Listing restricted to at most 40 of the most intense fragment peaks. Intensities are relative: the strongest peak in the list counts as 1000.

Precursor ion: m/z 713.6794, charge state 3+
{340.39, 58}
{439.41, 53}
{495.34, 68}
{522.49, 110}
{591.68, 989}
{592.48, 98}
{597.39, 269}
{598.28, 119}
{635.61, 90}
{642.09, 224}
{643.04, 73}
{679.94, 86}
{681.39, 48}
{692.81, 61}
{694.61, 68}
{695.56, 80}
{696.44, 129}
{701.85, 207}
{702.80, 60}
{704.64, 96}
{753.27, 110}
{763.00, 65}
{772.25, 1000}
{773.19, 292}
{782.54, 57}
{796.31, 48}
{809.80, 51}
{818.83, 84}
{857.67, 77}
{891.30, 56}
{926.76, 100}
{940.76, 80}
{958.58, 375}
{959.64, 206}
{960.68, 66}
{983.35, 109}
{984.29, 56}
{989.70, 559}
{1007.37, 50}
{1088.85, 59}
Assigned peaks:
522.49	y4+
635.61	y5+
782.54	y6+
591.68	y10++
642.09	y11++
772.25	y13++
597.39	b5+
694.61	b6+
857.67	b7+
958.58	b8+
753.27	b13++
809.80	b14++
891.30	b15++
926.76	b16++
983.35	b17++ or y16-H2O++
598.28	b5+ M+1
959.64	b8+ M+1
Match: VGSYW[Trp->Kynurenin]PYTPSSQM[Oxidation]LYALR, 35%; other, 65%

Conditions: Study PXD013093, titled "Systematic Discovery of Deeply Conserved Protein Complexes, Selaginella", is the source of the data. Organism(s): Selaginella moellendorffii. Conditions of this sample: run type: fraction series; material: green tissue; extract: native protein extract, size exclusion chromatography; fraction: SEC fraction 33. Cleavage enzyme: trypsin. The mass spectrometer used for acquisition was Orbitrap Fusion Lumos. Fragments were measured at unit resolution, so match them within 0.5 m/z.